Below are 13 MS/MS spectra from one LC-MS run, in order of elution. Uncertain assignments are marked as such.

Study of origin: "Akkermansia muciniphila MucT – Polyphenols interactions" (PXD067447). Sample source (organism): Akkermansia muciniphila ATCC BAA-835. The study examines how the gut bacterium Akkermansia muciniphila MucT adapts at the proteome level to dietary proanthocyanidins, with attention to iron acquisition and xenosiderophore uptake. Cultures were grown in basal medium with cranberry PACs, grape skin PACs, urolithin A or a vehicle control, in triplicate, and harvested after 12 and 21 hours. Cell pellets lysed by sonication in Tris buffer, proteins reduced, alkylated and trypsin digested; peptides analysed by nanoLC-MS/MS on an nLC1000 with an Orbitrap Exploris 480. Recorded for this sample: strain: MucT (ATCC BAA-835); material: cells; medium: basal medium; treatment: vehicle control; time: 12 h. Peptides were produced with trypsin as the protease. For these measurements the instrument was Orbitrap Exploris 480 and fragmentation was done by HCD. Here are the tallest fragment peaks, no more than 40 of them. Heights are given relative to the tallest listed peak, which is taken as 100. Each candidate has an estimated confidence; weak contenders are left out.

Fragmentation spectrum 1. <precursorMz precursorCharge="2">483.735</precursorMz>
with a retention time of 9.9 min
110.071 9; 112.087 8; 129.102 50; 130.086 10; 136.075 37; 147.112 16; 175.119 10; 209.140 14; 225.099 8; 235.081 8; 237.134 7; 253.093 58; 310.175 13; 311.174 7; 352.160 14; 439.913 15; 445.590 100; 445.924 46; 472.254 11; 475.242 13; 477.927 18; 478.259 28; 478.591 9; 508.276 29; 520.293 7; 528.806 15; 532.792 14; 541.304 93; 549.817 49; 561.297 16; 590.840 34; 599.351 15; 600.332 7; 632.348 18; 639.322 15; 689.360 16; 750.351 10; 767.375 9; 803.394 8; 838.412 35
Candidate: YNQGLSER
Confidence: fairly high, 90%
Mods: none
Calculated monoisotopic mass: 965.4567 Da
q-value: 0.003
Neutral mass: 965.455 Da
Stretches of unproven order: G4-E7
Fragment annotation:
ion	m/z
y1+	175.119
y5+	561.297
y6+	689.360
y7+	803.394
R-NH3 immonium	112.087
Y immonium	136.075

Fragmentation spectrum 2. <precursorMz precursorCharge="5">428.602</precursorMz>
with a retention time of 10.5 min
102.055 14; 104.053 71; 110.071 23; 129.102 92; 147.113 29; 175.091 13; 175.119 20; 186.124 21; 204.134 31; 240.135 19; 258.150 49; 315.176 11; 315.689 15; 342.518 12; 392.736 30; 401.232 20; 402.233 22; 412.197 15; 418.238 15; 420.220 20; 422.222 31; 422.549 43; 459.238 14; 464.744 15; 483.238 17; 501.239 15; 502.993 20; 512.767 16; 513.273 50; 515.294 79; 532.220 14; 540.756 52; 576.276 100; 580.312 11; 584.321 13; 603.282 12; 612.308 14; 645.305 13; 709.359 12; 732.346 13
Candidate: MMRDELSKEESSSNPDRK
Confidence: low, 60%
Other candidates: anything else - low, 40%
Neutral mass: 2137.974 Da
Fragment annotation:
ion	m/z
y1+	147.113
y3+	418.238
y4+	515.294
y4++	258.150
y5++	315.176
y1-H2O+	129.102
y5-NH3+	612.308
y9-H2O++	501.239
int(MRDE)	532.220
E immonium	102.055
M immonium	104.053

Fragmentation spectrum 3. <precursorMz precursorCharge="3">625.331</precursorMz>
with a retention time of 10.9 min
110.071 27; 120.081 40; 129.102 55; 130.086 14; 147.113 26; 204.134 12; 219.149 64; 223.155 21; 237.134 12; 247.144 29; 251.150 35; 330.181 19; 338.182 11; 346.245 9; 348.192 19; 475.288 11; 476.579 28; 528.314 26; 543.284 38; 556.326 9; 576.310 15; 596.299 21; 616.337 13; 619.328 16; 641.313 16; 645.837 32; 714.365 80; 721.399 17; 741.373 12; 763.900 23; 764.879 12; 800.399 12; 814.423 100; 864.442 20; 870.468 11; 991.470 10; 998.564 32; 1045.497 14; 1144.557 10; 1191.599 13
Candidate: FVTVHVTGGRTEDEAKK
Confidence: high, 99%
Mods: none
Calculated monoisotopic mass: 1872.9694 Da
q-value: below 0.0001
Neutral mass: 1872.971 Da
Stretches of unproven order: T7-D13
Fragment annotation:
ion	m/z
y1+	147.113
y3+	346.245
y4+	475.288
y11+	1191.599
y11++	596.299
y12++	645.837
y13++	714.365
y14++	763.900
y15++	814.423
y15+++	543.284
y16+++	576.310
b2+	247.144
b3+	348.192
b14++	764.879
b15++	800.399
b16++	864.442
y1-H2O+	129.102
y1-NH3+	130.086
b3-H2O+	330.181
a2+	219.149
precursor-H2O+++	619.328
int(VH)	237.134
int(TVH)	338.182
H immonium	110.071
F immonium	120.081
Probably mixed in: HLKENVPNIGK (2+), giving y2+ 204.134, b2+ 251.150, y5+ 528.314, b6+ 721.399, y8+ 870.468, y9+ 998.564

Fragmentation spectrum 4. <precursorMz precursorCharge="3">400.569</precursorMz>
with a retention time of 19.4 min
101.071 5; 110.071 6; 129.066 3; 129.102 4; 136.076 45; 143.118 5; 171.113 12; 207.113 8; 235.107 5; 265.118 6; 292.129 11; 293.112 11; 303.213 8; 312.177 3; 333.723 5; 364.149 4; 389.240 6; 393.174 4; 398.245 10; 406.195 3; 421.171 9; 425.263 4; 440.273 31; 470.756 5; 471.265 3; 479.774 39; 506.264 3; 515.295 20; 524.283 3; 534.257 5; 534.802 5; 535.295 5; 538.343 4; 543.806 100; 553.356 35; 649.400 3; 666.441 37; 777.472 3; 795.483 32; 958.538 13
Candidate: LGAYELLHRK
Confidence: high, 99%
Mods: none
Calculated monoisotopic mass: 1198.6822 Da
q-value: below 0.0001
Neutral mass: 1198.685 Da
Stretches of unproven order: R9-K10
Fragment annotation:
ion	m/z
y2+	303.213
y3+	440.273
y4+	553.356
y5+	666.441
y5++	333.723
y6+	795.483
y6++	398.245
y7+	958.538
y7++	479.774
y8++	515.295
y9++	543.806
b2+	171.113
b5+	534.257
y1-H2O+	129.102
y6-H2O+	777.472
y6-H2O++	389.240
y7-NH3++	471.265
y9-H2O++	534.802
y9-NH3++	535.295
a2+	143.118
a5+	506.264
int(GA-CO)	101.071
int(GA)	129.066
int(AY-CO)	207.113
int(AY)	235.107
int(YE-CO)	265.118
int(GAY)	292.129
int(YE)	293.112
int(AYE)	364.149
int(YEL)	406.195
int(GAYE)	421.171
H immonium	110.071
Y immonium	136.076

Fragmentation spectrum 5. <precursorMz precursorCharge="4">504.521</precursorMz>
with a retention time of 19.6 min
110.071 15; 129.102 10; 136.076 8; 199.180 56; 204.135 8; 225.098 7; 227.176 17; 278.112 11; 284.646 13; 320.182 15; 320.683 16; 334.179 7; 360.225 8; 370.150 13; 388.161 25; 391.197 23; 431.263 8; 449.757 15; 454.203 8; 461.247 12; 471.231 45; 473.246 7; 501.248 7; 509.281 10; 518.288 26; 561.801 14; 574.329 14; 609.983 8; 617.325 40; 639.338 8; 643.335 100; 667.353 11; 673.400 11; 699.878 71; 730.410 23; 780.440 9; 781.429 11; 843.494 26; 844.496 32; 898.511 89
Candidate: VAQENVKVICEKQEELR
Confidence: low, 60%
Other candidates: anything else - low, 40%
Neutral mass: 2014.055 Da
Fragment annotation:
ion	m/z
y16+++	639.338

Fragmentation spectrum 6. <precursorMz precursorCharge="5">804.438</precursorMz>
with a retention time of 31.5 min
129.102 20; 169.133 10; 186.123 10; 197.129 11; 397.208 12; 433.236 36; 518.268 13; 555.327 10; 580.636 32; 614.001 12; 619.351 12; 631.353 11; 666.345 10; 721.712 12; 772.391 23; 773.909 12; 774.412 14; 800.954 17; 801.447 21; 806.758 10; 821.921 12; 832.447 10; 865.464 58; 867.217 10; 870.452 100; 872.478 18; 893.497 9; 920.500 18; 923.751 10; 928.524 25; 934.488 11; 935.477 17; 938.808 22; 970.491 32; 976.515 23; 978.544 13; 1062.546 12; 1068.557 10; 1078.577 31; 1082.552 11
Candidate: AAGKNIGYLTDVHPKDAPGEKPSAPIADLILPHLGANTR
Confidence: fairly high, 90%
Mods: none
Calculated monoisotopic mass: 4017.1436 Da
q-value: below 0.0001
Neutral mass: 4017.154 Da
Stretches of unproven order: A1-I6, G7-H13, P14-K21, P22-A24, P25-L29, P32-H33, G35-R39
Fragment annotation:
ion	m/z
y5+	518.268
y6+	631.353
y8+	865.464
y8++	433.236
y9+	978.544
y18++	928.524
y18+++	619.351
y26+++	893.497
b6+	555.327
b21+++	721.712
b24+++	806.758
b29+++	976.515
int(PIAD)	397.208

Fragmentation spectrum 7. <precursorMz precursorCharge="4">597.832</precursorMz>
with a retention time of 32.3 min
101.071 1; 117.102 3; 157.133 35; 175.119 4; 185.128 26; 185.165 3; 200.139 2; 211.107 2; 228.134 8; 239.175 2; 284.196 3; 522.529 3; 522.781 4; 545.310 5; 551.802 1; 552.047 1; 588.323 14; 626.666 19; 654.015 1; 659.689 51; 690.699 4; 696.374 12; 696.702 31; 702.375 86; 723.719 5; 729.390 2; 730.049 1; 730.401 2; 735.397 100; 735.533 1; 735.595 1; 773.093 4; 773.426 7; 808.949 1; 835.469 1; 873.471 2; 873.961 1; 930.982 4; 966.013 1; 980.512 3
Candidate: ALVQVDEASRSQLREFGLLTR
Confidence: fairly high, 90%
Mods: none
Calculated monoisotopic mass: 2387.2921 Da
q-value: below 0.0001
Neutral mass: 2387.299 Da
Stretches of unproven order: A8-R14, E15-T20
Fragment annotation:
ion	m/z
y1+	175.119
y7+	835.469
y14+++	545.310
y15+++	588.323
y16+++	626.666
y17+++	659.689
y18+++	702.375
y19+++	735.397
y19++++	551.802
y20+++	773.093
b2+	185.128
b3+	284.196
y13-NH3++	773.426
y14-NH3++	808.949
y15-NH3++	873.471
y16-NH3++	930.982
y17-NH3++	980.512
a2+	157.133
int(VQ-CO)	200.139
int(VQ)	228.134
Q immonium	101.071

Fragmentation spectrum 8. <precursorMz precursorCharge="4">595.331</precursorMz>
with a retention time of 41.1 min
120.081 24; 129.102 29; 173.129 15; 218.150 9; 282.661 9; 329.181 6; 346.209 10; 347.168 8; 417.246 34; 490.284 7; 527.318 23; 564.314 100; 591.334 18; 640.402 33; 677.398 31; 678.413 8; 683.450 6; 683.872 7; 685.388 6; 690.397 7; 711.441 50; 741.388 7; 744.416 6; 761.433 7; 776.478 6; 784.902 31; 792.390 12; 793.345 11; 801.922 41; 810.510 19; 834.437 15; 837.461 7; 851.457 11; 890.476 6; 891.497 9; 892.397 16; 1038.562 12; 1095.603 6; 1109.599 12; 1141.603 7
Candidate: KVLADLAVSDEKAFDVIFAQAK
Confidence: high, 99%
Mods: none
Calculated monoisotopic mass: 2377.2893 Da
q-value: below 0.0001
Neutral mass: 2377.295 Da
Stretches of unproven order: K1-D5, A21-K22
Fragment annotation:
ion	m/z
y2+	218.150
y3+	346.209
y4+	417.246
y5+	564.314
y5++	282.661
y6+	677.398
y8+	891.497
y9+	1038.562
y10+	1109.599
y12++	683.872
y13++	741.388
y14++	784.902
y15++	834.437
b5+	527.318
b6+	640.402
b7+	711.441
b8+	810.510
b11+	1141.603
b14++	744.416
b15++	801.922
b16++	851.457
y1-H2O+	129.102
y3-NH3+	329.181
a7+	683.450
F immonium	120.081

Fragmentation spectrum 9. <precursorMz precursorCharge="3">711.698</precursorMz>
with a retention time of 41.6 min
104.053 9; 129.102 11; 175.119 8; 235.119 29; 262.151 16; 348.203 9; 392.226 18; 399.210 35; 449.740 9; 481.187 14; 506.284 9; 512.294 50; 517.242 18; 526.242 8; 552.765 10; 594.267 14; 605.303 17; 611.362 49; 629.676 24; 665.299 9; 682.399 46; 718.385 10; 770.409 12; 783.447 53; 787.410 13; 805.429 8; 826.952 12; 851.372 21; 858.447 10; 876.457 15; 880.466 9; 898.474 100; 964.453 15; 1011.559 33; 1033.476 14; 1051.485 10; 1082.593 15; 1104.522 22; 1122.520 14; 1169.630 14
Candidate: ASEITYGELPEAQRALAEGK
Confidence: low, 60%
Other candidates: anything else - low, 40%
Neutral mass: 2132.072 Da
Fragment annotation:
ion	m/z
y11+	1169.630
b8+	851.372
b9+	964.453
y1-H2O+	129.102
y16-NH3++	858.447

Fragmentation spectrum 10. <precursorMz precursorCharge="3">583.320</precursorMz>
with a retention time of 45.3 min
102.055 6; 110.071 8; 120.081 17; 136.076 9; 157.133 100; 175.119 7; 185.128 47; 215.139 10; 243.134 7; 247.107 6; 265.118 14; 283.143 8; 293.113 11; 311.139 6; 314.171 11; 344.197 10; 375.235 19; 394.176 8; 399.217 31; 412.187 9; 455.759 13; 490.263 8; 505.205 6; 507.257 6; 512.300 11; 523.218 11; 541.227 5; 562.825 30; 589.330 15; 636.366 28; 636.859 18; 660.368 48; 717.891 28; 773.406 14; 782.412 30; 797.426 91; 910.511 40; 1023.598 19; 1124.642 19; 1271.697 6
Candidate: ALEYFTLIHAVDSLR
Confidence: high, 99%
Mods: none
Calculated monoisotopic mass: 1746.9305 Da
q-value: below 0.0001
Neutral mass: 1746.938 Da
Stretches of unproven order: A1-L2, Y4-F5, S13-L14
Fragment annotation:
ion	m/z
y1+	175.119
y3+	375.235
y4+	490.263
y5+	589.330
y6+	660.368
y7+	797.426
y7++	399.217
y8+	910.511
y8++	455.759
y9+	1023.598
y9++	512.300
y10+	1124.642
y10++	562.825
y12++	717.891
y13++	782.412
b2+	185.128
b3+	314.171
y13-H2O++	773.406
a2+	157.133
int(TL)	215.139
int(LE)	243.134
int(EY-CO)	265.118
int(YF-CO)	283.143
int(EY)	293.113
int(YF)	311.139
int(YFT-H2O)	394.176
int(YFT)	412.187
int(EYFT)	541.227
E immonium	102.055
H immonium	110.071
F immonium	120.081
Y immonium	136.076

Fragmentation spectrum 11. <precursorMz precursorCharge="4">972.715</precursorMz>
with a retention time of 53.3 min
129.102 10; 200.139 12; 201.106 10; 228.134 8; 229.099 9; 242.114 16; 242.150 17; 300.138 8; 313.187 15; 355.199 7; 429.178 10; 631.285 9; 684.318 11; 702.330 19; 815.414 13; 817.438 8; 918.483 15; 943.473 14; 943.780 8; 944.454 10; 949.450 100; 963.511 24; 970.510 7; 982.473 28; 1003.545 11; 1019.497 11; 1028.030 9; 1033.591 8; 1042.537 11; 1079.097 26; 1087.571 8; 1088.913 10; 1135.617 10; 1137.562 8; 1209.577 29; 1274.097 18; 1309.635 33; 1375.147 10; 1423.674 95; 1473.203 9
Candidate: ASTLEEALQVPMAEGSTEEYIKAMCSSIGENMALRK
Confidence: fairly high, 90%
Mods: none
Calculated monoisotopic mass: 3886.8461 Da
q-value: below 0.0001
Neutral mass: 3886.831 Da
Stretches of unproven order: A1-E6, G15-S16, T17-I28, G29-K36
Fragment annotation:
ion	m/z
y8+	918.483
y20++	1137.562
y22++	1209.577
y23++	1274.097
y24++	1309.635
y25++	1375.147
y26++	1423.674
y26+++	949.450
y27++	1473.203
y27+++	982.473
b6+	631.285
b7+	702.330
b8+	815.414
b9+	943.473
b10+	1042.537
y1-H2O+	129.102
y3-NH3++	200.139
b3-H2O+	242.114
b4-H2O+	355.199
b7-H2O+	684.318
int(PM-CO)	201.106
int(QV)	228.134
int(PM)	229.099
int(LQ)	242.150
int(PMA)	300.138
int(ALQ)	313.187
int(PMAE)	429.178

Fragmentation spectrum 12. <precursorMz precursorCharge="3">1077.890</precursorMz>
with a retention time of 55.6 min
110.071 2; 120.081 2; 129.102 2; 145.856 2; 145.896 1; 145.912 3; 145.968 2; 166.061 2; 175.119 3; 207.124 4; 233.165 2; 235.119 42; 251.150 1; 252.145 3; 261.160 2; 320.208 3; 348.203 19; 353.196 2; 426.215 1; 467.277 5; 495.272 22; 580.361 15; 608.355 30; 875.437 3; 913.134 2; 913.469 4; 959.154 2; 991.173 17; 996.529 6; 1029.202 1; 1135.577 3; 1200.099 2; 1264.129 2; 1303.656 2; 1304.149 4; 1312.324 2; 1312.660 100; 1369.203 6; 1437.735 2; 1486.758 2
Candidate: FLPHIPQEDYPAGALAAAFFIASGVRGMER
Confidence: fairly high, 90%
Mods: none
Calculated monoisotopic mass: 3230.6335 Da
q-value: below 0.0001
Neutral mass: 3230.648 Da
Stretches of unproven order: F1-L2, E8-Y10, P11-I21, A22-E29
Fragment annotation:
ion	m/z
y1+	175.119
y20++	996.529
y23++	1200.099
y24++	1264.129
y25++	1312.660
y26++	1369.203
y27++	1437.735
y28+++	991.173
b2+	261.160
b4+	495.272
b5+	608.355
b21++	1135.577
y25-H2O++	1303.656
y25-NH3++	1304.149
a2+	233.165
a4+	467.277
a5+	580.361
int(PH-CO)	207.124
int(PH)	235.119
int(HI)	251.150
int(LPH)	348.203
H immonium	110.071
F immonium	120.081

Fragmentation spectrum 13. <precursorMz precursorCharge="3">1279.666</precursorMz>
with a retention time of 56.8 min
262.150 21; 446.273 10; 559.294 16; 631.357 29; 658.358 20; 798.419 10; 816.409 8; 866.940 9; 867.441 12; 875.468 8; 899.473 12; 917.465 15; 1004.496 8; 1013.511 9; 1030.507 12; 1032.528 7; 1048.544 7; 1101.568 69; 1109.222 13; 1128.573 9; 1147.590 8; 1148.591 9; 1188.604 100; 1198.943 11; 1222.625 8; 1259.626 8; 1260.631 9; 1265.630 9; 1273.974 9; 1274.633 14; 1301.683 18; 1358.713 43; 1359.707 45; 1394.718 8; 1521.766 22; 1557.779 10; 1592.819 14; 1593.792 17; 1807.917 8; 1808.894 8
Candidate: LVTNMVSATMVQSLGEALAISQAYGISPEMLGQAISR
Confidence: fairly high, 90%
Mods: none
Calculated monoisotopic mass: 3835.9522 Da
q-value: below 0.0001
Neutral mass: 3835.976 Da
Stretches of unproven order: L1-M5, S7-T9, M10-V11, Q12-I20, S21-Q22, P28-E29, M30-L31, G32-Q33, A34-I35, S36-R37
Fragment annotation:
ion	m/z
y2+	262.150
y4+	446.273
y6+	631.357
y8+	875.468
y10+	1101.568
y11+	1188.604
y12+	1301.683
y13+	1358.713
y14+	1521.766
y15+	1592.819
y17+	1807.917
b5+	559.294
b6+	658.358
b9+	917.465
b11+	1147.590
b8-H2O+	798.419
b9-H2O+	899.473
b10-H2O+	1030.507
precursor-NH3+++	1273.974
b11+ 13C	1148.591
y13+ 13C	1359.707